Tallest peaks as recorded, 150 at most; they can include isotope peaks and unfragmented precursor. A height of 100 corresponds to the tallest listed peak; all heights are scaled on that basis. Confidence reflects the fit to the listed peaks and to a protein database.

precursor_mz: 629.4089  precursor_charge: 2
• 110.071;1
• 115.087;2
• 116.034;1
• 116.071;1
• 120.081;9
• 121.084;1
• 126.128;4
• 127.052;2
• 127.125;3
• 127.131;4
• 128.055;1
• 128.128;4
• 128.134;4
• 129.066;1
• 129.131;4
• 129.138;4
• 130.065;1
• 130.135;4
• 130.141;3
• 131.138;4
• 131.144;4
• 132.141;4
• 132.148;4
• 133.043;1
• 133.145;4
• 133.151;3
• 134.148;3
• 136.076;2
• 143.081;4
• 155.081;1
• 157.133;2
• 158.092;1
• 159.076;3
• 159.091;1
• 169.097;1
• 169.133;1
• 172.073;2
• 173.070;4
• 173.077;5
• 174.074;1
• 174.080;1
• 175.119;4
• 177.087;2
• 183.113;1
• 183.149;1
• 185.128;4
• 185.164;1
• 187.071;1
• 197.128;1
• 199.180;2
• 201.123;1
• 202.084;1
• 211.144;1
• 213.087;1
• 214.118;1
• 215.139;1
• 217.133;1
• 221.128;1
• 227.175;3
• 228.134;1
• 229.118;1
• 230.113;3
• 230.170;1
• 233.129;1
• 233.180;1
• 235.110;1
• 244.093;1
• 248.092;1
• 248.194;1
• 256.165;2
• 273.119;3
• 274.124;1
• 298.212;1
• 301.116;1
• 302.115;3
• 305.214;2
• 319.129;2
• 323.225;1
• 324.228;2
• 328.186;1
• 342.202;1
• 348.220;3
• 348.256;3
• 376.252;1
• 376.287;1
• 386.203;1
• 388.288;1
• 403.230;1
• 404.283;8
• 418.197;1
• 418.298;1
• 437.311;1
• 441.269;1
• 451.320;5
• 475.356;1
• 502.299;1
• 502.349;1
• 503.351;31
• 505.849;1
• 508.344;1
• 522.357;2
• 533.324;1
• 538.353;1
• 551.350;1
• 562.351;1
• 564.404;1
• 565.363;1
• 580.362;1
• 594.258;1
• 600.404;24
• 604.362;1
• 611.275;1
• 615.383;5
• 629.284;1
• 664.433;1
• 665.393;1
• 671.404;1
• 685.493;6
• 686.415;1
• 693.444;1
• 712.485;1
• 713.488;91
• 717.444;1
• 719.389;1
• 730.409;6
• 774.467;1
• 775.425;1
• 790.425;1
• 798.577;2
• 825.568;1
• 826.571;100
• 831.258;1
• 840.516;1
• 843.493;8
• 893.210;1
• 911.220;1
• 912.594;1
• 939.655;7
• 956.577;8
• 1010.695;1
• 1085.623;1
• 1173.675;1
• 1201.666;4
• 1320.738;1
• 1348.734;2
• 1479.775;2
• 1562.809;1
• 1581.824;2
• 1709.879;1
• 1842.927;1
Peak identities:
y2: 177.09
b1: 404.28
b2: 503.35
b3: 600.40
b4: 713.49
b5: 826.57
b6: 939.66
b7: 1010.70
y2-H2O: 159.08
y3-H2O: 230.11
a1: 376.29
a2: 475.36
a4: 685.49
a5: 798.58
internal AA-CO: 115.09
internal AA: 143.08
internal LA-CO: 157.13
internal VP-CO: 169.13
internal PI-CO: 183.15
internal LA: 185.13
internal VP: 197.13
internal IL-CO: 199.18
internal PI: 211.14
internal AAA: 214.12
internal IL: 227.18
internal LAA: 256.17
internal LLA: 298.21
internal PIL: 324.23
internal PILL: 437.31
intact tag: 305.21
tag reporter: 126.13
tag reporter: 127.13
tag reporter: 127.13
tag reporter: 128.13
tag reporter: 128.13
tag reporter: 129.13
tag reporter: 129.14
tag reporter: 130.14
tag reporter: 130.14
tag reporter: 131.14
tag reporter: 131.14
tag reporter: 132.14
tag reporter: 132.15
tag reporter: 133.15
tag reporter: 133.15
tag reporter: 134.15
First choice: [TMTpro]-VVPILLAAAS (confidence 99%)
PTMs: a TMTpro tag on the N-terminus | Molecular formula: C53[13C]7H105N11[15N]2O15 | Precursor mass error: +0.3 ppm | Intensity explained: 73% | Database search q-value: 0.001 | Source protein: Synaptic vesicle glycoprotein 2B (Sv2b, Q63564) | Neutral mass: 1256.803 Da | Specificity: one end was not made by the enzyme | Residues the ladder does not order: A9-S10

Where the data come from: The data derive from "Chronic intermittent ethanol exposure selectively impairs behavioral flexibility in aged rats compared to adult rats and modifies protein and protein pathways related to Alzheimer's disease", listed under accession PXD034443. In terms of species, the sample is from Rattus norvegicus. The proteins underwent trypsin digestion. The measurements were made on Q Exactive HF.